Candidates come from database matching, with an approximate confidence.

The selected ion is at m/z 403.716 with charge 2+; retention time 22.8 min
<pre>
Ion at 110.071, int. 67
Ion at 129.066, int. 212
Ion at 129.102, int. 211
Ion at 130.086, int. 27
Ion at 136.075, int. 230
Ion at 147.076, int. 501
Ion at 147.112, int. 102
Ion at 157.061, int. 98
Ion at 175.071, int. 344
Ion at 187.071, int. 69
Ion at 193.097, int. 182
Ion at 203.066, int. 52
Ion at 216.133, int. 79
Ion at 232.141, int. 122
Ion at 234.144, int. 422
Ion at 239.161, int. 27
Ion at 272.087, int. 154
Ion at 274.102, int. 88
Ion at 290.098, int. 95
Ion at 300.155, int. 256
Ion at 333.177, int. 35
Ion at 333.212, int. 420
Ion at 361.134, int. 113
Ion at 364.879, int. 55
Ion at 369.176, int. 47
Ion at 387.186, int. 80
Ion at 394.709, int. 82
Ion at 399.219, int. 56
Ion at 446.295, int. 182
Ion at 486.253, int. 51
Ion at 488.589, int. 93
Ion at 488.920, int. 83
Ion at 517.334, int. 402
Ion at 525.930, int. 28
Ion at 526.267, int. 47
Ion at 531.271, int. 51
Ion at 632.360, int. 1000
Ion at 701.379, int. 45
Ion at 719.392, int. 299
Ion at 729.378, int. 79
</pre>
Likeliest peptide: SSDAIVSK (prob. 99%)
Mods: none | Chemical formula: C33H59N9O14 | Share of listed intensity explained: 78% | Cleavages seen: 7 of 7 | Observed mass: 805.417 Da
Ions assigned: y1-H2O+ 129.10, y1-NH3+ 130.09, a2+ 147.08, y1+ 147.11, b2-H2O+ 157.06, b2+ 175.07, DA internal 187.07, SD internal 203.07, y2-H2O+ 216.13, y2+ 234.14, b3-H2O+ 272.09, SDA internal 274.10, b3+ 290.10, DAI internal 300.16, y3+ 333.21, b4+ 361.13, SDAI internal 387.19, precursor-H2O++ 394.71, y4+ 446.30, y5+ 517.33, y6+ 632.36, y7-H2O+ 701.38, y7+ 719.39

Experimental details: The sample material stems from Homo sapiens. Spectra were acquired by HCD fragmentation.